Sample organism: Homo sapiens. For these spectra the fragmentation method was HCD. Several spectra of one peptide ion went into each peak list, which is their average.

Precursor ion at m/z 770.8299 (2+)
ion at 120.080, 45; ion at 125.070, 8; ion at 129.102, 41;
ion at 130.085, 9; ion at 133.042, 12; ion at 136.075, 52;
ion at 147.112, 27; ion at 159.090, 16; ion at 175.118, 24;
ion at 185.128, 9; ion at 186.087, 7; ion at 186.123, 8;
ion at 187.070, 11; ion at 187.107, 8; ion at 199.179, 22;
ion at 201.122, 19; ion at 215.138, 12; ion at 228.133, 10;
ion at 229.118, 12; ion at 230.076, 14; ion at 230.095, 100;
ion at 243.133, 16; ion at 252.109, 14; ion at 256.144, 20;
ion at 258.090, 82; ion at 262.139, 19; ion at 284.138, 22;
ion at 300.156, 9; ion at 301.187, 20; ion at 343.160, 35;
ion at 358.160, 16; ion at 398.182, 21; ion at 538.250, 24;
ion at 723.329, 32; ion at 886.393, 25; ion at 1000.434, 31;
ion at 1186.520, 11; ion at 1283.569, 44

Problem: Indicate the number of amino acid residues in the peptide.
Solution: Length: 12 residues.

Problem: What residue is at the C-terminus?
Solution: Residue: lysine (K).

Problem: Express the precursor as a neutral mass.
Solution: It is 1539.645 Da, since (m/z − 1.00728) × 2 gives that value.

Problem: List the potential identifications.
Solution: PC[+57.0215]PWNYGQFEDK
Confidence: almost certain, 99%
Not ruled out: none in contention

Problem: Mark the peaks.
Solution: 230.095: a2, 258.090: b2, 136.075: immonium Y, 120.080: immonium F, 1283.569: y10, 129.102: y1-H2O, 723.329: y6, 1000.434: y8, 147.112: y1, 886.393: y7, 538.250: y4, 284.138: PW internal, 398.182: PWN internal, 256.144: PW-CO internal, 262.139: y2, 159.090: immonium W, 133.042: immonium C(cam), 1186.520: y9, 130.085: y1-NH3, 186.087: GQ internal

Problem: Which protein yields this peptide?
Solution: Protein-glutamine gamma-glutamyltransferase 5 (TGM5, O43548), residues 178 to 189.

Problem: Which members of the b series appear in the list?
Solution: b2.

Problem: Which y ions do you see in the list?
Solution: y1, y2, y4, y6, y7, y8, y9 and y10.

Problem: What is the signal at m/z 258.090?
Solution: The peak at m/z 258.090 belongs to b2, i.e. the first 2 residues (PC), charge 1+.